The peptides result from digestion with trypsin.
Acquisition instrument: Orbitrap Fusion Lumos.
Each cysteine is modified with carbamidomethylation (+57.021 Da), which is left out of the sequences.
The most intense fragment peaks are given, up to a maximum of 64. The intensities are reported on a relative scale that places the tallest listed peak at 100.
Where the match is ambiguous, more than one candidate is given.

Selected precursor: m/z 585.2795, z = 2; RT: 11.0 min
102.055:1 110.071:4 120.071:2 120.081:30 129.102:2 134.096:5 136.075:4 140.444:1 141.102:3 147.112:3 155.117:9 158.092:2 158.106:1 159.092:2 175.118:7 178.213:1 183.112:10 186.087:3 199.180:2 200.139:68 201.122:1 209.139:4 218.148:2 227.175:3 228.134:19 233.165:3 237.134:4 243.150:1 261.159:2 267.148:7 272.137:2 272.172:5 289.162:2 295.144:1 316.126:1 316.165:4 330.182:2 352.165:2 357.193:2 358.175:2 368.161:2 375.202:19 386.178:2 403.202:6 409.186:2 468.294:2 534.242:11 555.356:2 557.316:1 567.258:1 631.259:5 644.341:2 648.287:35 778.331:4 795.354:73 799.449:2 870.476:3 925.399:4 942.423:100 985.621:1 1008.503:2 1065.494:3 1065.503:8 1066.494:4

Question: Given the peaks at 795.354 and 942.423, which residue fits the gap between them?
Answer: The gap comes to 147.069. The residue that fits is phenylalanine (F), residue mass 147.068.

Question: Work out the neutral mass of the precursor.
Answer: Using (m/z − 1.00728) × 2, the mass is 1168.544 Da.

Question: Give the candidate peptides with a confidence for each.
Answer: NLFFNMNNR
Probability correct: 99%

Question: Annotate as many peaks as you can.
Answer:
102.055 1 ?
110.071 4 ?
120.071 2 ?
120.081 30 immonium F
129.102 2 ?
134.096 5 ?
136.075 4 ?
140.444 1 ?
141.102 3 ?
147.112 3 ?
155.117 9 ?
158.092 2 y1-NH3
158.106 1 ?
159.092 2 ?
175.118 7 y1
178.213 1 ?
183.112 10 ?
186.087 3 ?
199.180 2 ?
200.139 68 a2
201.122 1 ?
209.139 4 ?
218.148 2 ?
227.175 3 ?
228.134 19 b2
233.165 3 int(LF-CO)
237.134 4 ?
243.150 1 ?
261.159 2 int(LF)
267.148 7 int(FF-CO)
272.137 2 y2-NH3
272.172 5 ?
289.162 2 y2
295.144 1 int(FF)
316.126 1 ?
316.165 4 ?
330.182 2 ?
352.165 2 ?
357.193 2 b3-H2O
358.175 2 b3-NH3
368.161 2 ?
375.202 19 b3
386.178 2 y3-NH3
403.202 6 y3
409.186 2 int(FFN)
468.294 2 ?
534.242 11 y4
555.356 2 ?
557.316 1 ?
567.258 1 ?
631.259 5 y5-NH3
644.341 2 ?
648.287 35 y5
778.331 4 y6-NH3
795.354 73 y6
799.449 2 ?
870.476 3 ?
925.399 4 y7-NH3
942.423 100 y7
985.621 1 ?
1008.503 2 ?
1065.494 3 ?
1065.503 8 ?
1066.494 4 ?

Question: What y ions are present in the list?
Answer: y1, y2, y3, y4, y5, y6 and y7.

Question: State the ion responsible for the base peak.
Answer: The signal at m/z 942.423 is annotated y7: the last 7 residues (FFNMNNR), charge 1+.

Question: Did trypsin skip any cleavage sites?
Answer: Zero.